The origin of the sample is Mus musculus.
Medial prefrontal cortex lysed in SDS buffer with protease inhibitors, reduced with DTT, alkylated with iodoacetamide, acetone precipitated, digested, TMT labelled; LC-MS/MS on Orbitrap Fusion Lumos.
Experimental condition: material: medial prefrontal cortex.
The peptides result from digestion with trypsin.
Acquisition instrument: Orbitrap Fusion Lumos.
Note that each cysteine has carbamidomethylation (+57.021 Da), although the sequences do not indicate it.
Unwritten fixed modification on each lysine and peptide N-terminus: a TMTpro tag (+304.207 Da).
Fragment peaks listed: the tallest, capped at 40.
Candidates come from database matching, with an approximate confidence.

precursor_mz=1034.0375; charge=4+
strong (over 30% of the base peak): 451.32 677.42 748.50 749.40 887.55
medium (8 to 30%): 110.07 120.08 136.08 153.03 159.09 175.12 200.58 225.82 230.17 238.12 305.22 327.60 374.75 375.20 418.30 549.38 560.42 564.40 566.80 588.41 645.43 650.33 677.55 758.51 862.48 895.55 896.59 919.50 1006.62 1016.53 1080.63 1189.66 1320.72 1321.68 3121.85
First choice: GACGVLGNVGMPGTAYMVDGQEISAEALGQFPSIK (very likely)
Modified residues: only the fixed ones
Precursor mass error: +6.8 ppm
Matched intensity: 44%
Backbone bonds with an ion: 9 of 34
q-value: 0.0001
Organism: Mus musculus
Measured neutral mass: 4132.121 Da
Residues the ladder does not order: G1-G4, N8-L28, G29-Q30, P32-S33
Peak annotations: F immonium (120.08), Y immonium (136.08), whole tag (305.22), y4(2+) (374.75), y1 (451.32), y2 (564.40), b4 (650.33), y4 (748.50), b5 (749.40), b6 (862.48), y5 (895.55), b7 (919.50), b8-NH3 (1016.53), y7 (1080.63), y22-NH3(2+) (1321.68)